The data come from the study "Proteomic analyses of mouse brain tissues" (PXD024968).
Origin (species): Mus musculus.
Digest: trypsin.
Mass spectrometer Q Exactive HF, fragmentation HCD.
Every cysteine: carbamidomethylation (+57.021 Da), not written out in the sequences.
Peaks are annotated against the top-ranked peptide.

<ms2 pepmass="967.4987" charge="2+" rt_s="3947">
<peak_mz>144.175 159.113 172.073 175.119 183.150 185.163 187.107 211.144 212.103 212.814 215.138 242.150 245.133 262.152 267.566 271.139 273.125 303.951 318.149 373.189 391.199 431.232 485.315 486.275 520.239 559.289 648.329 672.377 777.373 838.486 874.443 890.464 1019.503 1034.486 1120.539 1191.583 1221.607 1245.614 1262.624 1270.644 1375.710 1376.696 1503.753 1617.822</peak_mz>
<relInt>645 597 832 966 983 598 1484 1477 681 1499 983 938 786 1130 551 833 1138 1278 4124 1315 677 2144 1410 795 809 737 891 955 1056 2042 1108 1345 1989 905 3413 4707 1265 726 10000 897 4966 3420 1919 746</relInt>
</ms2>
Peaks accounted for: 175.119 y1+, 262.152 y2+, 391.199 y3+, 520.239 y4+, 648.329 y5+, 777.373 y6+, 890.464 y7+, 1019.503 y8+, 1120.539 y9+, 1191.583 y10+, 1262.624 y11+, 1375.710 y12+, 1503.753 y13+, 874.443 y15++, 187.107 b2+, 318.149 b3+, 431.232 b4+, 559.289 b5+, 672.377 b6+, 373.189 y3-H2O+, 1245.614 y11-NH3+, 159.113 a2+, 242.150 LQ internal, 245.133 ML internal, 486.275 MLQI internal
Putative peptide: SVMLQIAATELEKEESR
P(correct): 99%
Modifications: none; Elemental formula: C81H140N22O30S; Precursor error: +0.1 ppm; Explained intensity: 69%; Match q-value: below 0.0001; Species: Mus musculus